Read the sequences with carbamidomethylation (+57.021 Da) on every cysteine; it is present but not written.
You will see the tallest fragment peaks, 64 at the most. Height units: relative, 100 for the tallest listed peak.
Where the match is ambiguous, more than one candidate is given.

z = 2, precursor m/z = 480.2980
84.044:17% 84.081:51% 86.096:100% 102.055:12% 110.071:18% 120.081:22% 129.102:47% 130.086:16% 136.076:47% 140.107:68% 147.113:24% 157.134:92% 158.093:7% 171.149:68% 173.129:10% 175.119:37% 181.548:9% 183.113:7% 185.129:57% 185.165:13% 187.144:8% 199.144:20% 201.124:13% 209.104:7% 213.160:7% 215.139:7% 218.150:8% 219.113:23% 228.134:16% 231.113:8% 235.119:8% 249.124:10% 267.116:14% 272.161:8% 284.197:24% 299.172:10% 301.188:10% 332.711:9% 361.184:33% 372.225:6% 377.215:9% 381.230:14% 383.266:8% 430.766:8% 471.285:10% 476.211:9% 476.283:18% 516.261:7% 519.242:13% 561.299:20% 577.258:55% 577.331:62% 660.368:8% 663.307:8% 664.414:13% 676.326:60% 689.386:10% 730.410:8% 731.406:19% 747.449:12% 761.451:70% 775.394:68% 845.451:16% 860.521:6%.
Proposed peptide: VVK[Propionyl]TVTTR
Assignment confidence: 90%
Theoretical neutral mass: 958.5811 Da
Error: +0.3 ppm
Explained intensity: 22%
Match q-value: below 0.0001
Precursor neutral mass: 958.581 Da
Peaks accounted for:
84.044:17% [?] 84.081:51% [?] 86.096:100% [?] 102.055:12% [?] 110.071:18% [?] 120.081:22% [?] 129.102:47% [?] 130.086:16% [?] 136.076:47% [?] 140.107:68% [?] 147.113:24% [?] 157.134:92% [?] 158.093:7% [y1-NH3] 171.149:68% [a2] 173.129:10% [?] 175.119:37% [y1] 181.548:9% [?] 183.113:7% [?] 185.129:57% [?] 185.165:13% [?] 187.144:8% [?] 199.144:20% [b2] 201.124:13% [?] 209.104:7% [?] 213.160:7% [?] 215.139:7% [?] 218.150:8% [?] 219.113:23% [?] 228.134:16% [?] 231.113:8% [?] 235.119:8% [?] 249.124:10% [?] 267.116:14% [?] 272.161:8% [?] 284.197:24% [?] 299.172:10% [?] 301.188:10% [?] 332.711:9% [?] 361.184:33% [?] 372.225:6% [y6-H2O++] 377.215:9% [y3] 381.230:14% [y6++] 383.266:8% [b3] 430.766:8% [y7++] 471.285:10% [?] 476.211:9% [?] 476.283:18% [y4] 516.261:7% [?] 519.242:13% [?] 561.299:20% [?] 577.258:55% [?] 577.331:62% [y5] 660.368:8% [?] 663.307:8% [?] 664.414:13% [?] 676.326:60% [?] 689.386:10% [?] 730.410:8% [?] 731.406:19% [?] 747.449:12% [?] 761.451:70% [y6] 775.394:68% [?] 845.451:16% [?] 860.521:6% [y7].

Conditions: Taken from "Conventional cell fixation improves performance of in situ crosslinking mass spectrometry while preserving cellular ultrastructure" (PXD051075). Organisms in this study: Escherichia coli and Homo sapiens. Sample details: strain: A549; material: cells; treatment: no fixation; dose: 1 mM labeling reagent; time: 30 min labeling; medium: Ham's F-12K with 10% FBS. The digesting enzyme was trypsin. Mass spectrometer: Orbitrap Eclipse. Fragmentation method: HCD.